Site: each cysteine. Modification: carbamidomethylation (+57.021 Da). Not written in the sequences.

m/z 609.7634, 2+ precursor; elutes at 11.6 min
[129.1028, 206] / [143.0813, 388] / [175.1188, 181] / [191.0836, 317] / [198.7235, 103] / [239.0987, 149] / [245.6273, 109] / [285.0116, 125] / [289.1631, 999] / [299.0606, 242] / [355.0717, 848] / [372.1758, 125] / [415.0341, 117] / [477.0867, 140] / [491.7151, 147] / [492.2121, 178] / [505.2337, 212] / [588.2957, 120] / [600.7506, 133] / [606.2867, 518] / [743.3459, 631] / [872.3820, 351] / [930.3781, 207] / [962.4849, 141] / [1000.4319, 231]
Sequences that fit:
  SMQEHTTDNR, probability 0.99
Mods: none; Elemental formula: C46H75N17O20S; Precursor error: +2.3 ppm; Share of listed intensity explained: 61%; Bond coverage: 7 of 9; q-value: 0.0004; Protein match: Synaptojanin-1 (Synj1, Q8CHC4); Position in protein: 148-157; Taxon: Mus musculus; Residues the ladder does not order: S1-M2, T7-D8
Fragment ions: y1 = 175.12, y2 = 289.16, y4 = 505.23, y5 = 606.29, y6 = 743.35, y6^2+ = 372.18, y7 = 872.38, y8 = 1000.43, b8 = 930.38, y8-H2O^2+ = 491.72, y8-NH3^2+ = 492.21, a2 = 191.08, prec-H2O^2+ = 600.75

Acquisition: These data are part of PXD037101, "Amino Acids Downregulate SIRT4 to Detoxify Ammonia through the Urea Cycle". The sample originates from Mus musculus. Recorded for this sample: material: liver; extract: carbamyl-lysine peptide immunoenrichment. Protein digestion was performed with trypsin. Fragmentation by HCD; spectra measured on Orbitrap Fusion Lumos.